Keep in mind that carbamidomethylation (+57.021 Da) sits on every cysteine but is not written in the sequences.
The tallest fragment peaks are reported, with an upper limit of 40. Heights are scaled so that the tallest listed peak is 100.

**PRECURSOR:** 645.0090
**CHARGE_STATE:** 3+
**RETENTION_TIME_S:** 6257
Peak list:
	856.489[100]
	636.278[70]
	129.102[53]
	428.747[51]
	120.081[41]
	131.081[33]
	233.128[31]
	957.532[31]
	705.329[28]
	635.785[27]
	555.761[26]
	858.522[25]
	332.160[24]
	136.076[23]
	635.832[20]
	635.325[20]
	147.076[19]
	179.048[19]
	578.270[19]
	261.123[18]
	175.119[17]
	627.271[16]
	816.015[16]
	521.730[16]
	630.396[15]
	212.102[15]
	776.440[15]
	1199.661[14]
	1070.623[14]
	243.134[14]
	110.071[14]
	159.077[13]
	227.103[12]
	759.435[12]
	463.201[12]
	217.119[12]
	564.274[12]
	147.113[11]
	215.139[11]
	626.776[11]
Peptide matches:
- SAPYAMLELTPEEVVKR (99%)
PTMs: none
Error: +1.3 ppm
Protein: Retinal guanylyl cyclase 1 (GUCY2D, P55203)
Residues: 748-764
Ions assigned:
- a2, 131.081
- imm. Y, 136.076
- b2, 159.077
- y1, 175.119
- internal-APY, 332.160
- y7 2+, 428.747
- internal-PYAM, 463.201
- y5, 630.396
- internal-PYAMLE, 705.329
- y6, 759.435
- y7, 856.489
- y8, 957.532
- y9, 1070.623
- y10, 1199.661

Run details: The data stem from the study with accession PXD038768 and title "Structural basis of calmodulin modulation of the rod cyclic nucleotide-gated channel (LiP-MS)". Species of origin: Bos taurus. Sample details: material: rod outer segment membranes. Proteins were subjected to digestion with trypsin. Mass spectrometer: Orbitrap Exploris 480. Fragmentation method: HCD.